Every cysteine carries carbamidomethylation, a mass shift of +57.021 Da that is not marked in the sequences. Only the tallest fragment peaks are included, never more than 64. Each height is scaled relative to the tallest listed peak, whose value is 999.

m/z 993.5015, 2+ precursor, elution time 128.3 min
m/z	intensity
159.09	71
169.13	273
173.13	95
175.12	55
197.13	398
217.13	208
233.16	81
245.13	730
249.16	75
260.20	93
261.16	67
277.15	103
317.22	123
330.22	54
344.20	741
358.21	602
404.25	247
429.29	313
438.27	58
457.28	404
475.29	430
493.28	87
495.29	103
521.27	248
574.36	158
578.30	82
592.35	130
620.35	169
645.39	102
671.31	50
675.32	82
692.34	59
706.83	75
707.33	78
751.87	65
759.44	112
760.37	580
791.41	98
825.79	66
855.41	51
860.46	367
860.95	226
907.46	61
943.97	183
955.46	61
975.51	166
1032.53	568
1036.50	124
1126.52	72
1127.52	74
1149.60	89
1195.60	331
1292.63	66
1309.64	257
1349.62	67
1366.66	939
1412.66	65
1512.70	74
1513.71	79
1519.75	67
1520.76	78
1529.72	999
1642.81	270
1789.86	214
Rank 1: VPFIYGNYGDTNAVASGLK
Conf.: very high, 99%
Could also be: none
Modified residues: none | Molecular formula: C91H136N22O28 | Theoretical neutral mass: 1984.9894 Da | Precursor error: -0.5 ppm | Intensity explained: 80% | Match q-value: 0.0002 | Source protein: Ferredoxin oxidoreductase beta subunit (forB2, O67230) | Residues: 91-109 | Taxon: Aquifex aeolicus | Precursor neutral mass: 1984.988 Da | Cleavage: one end was not made by the enzyme
Ions assigned: a2 = 169.13, b2 = 197.13, int PF-28 = 217.13, int FI-28 = 233.16, int PF = 245.13, int IY-28 = 249.16, y2 = 260.20, int FI = 261.16, int IY = 277.15, y3 = 317.22, b3 = 344.20, int PFI = 358.21, y4 = 404.25, a4 = 429.29, b4 = 457.28, y5 = 475.29, int PFIY = 521.27, y6 = 574.36, int PFIYG = 578.30, a5 = 592.35, b5 = 620.35, y7 = 645.39, y14-17^2 = 675.32, int PFIYGN = 692.34, y8 = 759.44, b7 = 791.41, y18^2 = 943.97, y10 = 975.51, y11 = 1032.53, b10 = 1126.52, b10 M+1 = 1127.52, y12 = 1195.60, y13 = 1309.64, y14-17 = 1349.62, y14 = 1366.66, b13 = 1412.66, y15-17 = 1512.70, y15-17 M+1 = 1513.71, y15 = 1529.72, y16 = 1642.81, y17 = 1789.86

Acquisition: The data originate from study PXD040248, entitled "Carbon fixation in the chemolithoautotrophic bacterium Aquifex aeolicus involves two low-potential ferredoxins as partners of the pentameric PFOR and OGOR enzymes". organism=Aquifex aeolicus. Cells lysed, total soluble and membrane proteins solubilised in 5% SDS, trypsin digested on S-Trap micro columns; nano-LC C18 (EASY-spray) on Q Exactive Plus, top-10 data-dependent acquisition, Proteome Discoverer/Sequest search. Conditions of this sample: strain: VF5; material: cells; medium: SME mineral medium with thiosulfate under H2/CO2; time: late exponential phase; extract: total protein extract (5% SDS), S-Trap digestion. The sample was digested using trypsin. Dissociation method: HCD.